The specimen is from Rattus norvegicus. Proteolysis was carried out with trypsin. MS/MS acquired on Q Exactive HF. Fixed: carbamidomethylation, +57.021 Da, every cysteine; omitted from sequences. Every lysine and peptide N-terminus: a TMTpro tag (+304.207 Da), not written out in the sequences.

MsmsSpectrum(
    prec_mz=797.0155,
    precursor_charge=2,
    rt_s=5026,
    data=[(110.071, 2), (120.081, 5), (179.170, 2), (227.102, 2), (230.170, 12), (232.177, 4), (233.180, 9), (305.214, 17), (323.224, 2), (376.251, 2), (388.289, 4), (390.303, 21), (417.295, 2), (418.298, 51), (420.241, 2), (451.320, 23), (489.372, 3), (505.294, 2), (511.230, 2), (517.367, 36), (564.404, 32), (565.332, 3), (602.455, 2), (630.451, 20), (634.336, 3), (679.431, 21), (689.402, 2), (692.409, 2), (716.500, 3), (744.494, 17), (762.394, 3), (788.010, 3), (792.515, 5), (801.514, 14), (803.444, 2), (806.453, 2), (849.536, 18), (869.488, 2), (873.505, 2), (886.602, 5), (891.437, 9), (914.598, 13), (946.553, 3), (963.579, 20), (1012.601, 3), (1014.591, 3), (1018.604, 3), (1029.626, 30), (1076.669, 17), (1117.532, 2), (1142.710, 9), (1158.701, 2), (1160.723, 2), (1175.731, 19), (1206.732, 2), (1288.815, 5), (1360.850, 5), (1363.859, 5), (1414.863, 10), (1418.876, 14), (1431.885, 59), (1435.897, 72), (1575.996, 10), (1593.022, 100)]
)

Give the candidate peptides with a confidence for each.
IVLNGIDLK (prob. 0.99)

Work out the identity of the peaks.
305.21 -> intact tag | 390.30 -> a1 | 418.30 -> b1 | 451.32 -> y1 | 489.37 -> a2 | 517.37 -> b2 | 564.40 -> y2 | 602.46 -> a3 | 630.45 -> b3 | 679.43 -> y3 | 716.50 -> a4 | 744.49 -> b4 | 788.01 -> p-H2O(2+) | 792.52 -> y4 | 801.51 -> b5 | 849.54 -> y5 | 886.60 -> a6 | 914.60 -> b6 | 946.55 -> y6-NH3 | 963.58 -> y6 | 1012.60 -> b7-NH3 | 1029.63 -> b7 | 1076.67 -> y7 | 1142.71 -> b8 | 1158.70 -> y8-NH3 | 1175.73 -> y8 | 1593.02 -> p

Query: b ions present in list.
b1, b2, b3, b4, b5, b6, b7 and b8.